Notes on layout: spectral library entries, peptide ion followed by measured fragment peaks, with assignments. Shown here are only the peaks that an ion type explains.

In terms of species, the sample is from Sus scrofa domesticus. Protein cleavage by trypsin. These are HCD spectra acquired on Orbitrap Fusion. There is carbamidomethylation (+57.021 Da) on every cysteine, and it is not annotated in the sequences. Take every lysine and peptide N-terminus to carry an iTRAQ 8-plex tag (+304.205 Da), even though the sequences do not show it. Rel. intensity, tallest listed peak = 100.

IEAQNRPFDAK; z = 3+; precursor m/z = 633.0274
[418.2916,100%] [b1]
[451.3149,34%] [y1]
[522.3504,83%] [y2]
[547.3342,68%] [b2]
[688.3639,63%] [b9++]
[740.4014,34%] [y10++]
[881.5038,46%] [y5]
Conf.: 0.99

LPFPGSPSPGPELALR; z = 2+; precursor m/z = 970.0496
[175.1193,14%] [y1]
[242.1141,7%] [PGS internal]
[381.1764,5%] [PGPE internal]
[426.7509,6%] [y8++]
[472.3242,13%] [y4]
[639.3468,8%] [y13++]
[662.4152,8%] [b3]
[835.4728,7%] [y8-NH3]
[852.4954,22%] [y8]
[1036.5802,26%] [y10]
[1123.6179,5%] [y11]
[1180.6307,7%] [y12]
[1260.6648,5%] [y13-NH3]
[1277.6858,39%] [y13]
[1424.7566,6%] [y14]
[1504.7889,5%] [y15-NH3]
[1521.8093,100%] [y15]
Conf.: 0.99